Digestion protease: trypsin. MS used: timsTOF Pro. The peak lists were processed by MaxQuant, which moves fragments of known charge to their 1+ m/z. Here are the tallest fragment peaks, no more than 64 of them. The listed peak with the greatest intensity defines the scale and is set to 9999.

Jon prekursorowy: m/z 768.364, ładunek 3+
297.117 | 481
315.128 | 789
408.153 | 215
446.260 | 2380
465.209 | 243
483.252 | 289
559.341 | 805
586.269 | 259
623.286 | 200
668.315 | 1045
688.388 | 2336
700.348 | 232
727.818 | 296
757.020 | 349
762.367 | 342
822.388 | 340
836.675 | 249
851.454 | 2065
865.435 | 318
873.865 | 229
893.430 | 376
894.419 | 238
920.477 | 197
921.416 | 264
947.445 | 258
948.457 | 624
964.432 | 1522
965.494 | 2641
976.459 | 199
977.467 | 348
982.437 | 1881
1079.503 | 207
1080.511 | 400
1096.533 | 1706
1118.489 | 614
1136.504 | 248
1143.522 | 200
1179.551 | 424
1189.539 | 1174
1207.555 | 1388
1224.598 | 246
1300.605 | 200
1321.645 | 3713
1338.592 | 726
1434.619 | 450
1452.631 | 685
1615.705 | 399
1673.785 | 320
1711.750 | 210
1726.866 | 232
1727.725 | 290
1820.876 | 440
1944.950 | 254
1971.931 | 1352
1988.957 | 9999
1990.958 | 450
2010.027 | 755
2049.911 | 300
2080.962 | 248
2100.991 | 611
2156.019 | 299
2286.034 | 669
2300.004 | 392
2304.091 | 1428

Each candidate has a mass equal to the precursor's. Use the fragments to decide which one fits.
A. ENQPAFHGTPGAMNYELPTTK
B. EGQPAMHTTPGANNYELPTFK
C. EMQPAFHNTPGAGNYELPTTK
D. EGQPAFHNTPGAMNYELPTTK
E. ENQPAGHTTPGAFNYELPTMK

Result: D, EGQPAFHNTPGAMNYELPTTK. Series b and y, matched ions: 16 for A, 3 for B, 9 for C, 20 for D and 0 for E.

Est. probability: 99%
Matched peaks: y4 = 446.260; y5 +L = 559.341; y6 +E = 688.388; y7 +Y = 851.454; y8 +N = 965.494; y8(2+) = 483.252; y9 +M = 1096.533; y11 +GA = 1224.598; y12 +P = 1321.645; y15 +HNT = 1673.785; y16 +F = 1820.876; y18 +PA = 1988.957; b3 +EGQ = 315.128; b9 = 982.437; b10 +P = 1079.503; b11 +G = 1136.504; b12 +A = 1207.555; b13 +M = 1338.592; b14 +N = 1452.631; b15 +Y = 1615.705; y8-NH3 = 948.457; y18-NH3 = 1971.931; y20-H2O = 2156.019; b3-H2O = 297.117; b5-H2O = 465.209; b9-H2O = 964.432; b11-H2O = 1118.489; b12-H2O = 1189.539; b14-H2O = 1434.619; b16-NH3 = 1727.725; a12 = 1179.551; parent-H2O(3+) = 762.367; int PAFHNT = 668.315